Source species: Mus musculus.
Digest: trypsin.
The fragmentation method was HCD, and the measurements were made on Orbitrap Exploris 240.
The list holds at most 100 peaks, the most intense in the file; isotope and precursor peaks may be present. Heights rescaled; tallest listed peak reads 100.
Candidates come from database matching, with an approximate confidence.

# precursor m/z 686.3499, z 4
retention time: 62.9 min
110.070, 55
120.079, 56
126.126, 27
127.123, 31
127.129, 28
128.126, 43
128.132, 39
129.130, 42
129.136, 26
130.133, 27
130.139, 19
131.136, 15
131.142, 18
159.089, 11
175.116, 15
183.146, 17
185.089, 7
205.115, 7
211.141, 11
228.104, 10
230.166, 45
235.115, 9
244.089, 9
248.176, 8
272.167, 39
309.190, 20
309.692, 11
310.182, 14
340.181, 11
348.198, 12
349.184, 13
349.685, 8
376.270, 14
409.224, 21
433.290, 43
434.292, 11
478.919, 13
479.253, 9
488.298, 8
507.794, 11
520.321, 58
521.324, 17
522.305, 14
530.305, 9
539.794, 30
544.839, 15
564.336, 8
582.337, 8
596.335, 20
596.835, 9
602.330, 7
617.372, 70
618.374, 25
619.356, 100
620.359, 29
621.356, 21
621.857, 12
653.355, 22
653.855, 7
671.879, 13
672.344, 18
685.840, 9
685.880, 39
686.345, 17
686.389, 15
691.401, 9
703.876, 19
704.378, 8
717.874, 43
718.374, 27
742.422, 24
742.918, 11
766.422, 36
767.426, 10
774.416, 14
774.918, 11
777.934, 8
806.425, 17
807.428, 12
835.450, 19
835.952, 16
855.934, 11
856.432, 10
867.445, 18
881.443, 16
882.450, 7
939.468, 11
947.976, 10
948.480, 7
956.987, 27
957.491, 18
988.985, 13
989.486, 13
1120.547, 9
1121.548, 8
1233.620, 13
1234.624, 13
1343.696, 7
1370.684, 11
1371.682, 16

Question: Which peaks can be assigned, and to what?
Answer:
175.12: y1+ +R
272.17: y2+ +P
409.22: y3+ +H
205.12: y3++
522.31: y4+ +L
619.36: y5+ +P
310.18: y5++
766.42: y6+ +F
881.44: y7+ +D
539.79: b5++
596.34: b6++ +L
653.36: b7++ +N
717.87: b8++ +E
774.42: b9++ +L
867.45: b11++ +AD
988.99: b13++ +QD
602.33: y5-NH3+
183.15: PL-CO internal
211.14: PL internal
235.12: HP internal
244.09: NE internal
348.20: PLH internal
110.07: imm H
120.08: imm F
230.17: whole tag
126.13: reporter
127.12: reporter
127.13: reporter
128.13: reporter
128.13: reporter
129.13: reporter
129.14: reporter
130.13: reporter
130.14: reporter
131.14: reporter
131.14: reporter
596.84: b6++ 13C
620.36: y5+ 13C
653.86: b7++ 13C
718.37: b8++ 13C
767.43: y6+ 13C
774.92: b9++ 13C
882.45: y7+ 13C
989.49: b13++ 13C

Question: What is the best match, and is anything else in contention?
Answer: {"[TMT6plex]-QM[Oxidation]SEK[TMT6plex]LNELADQDFPLHPR": 0.99}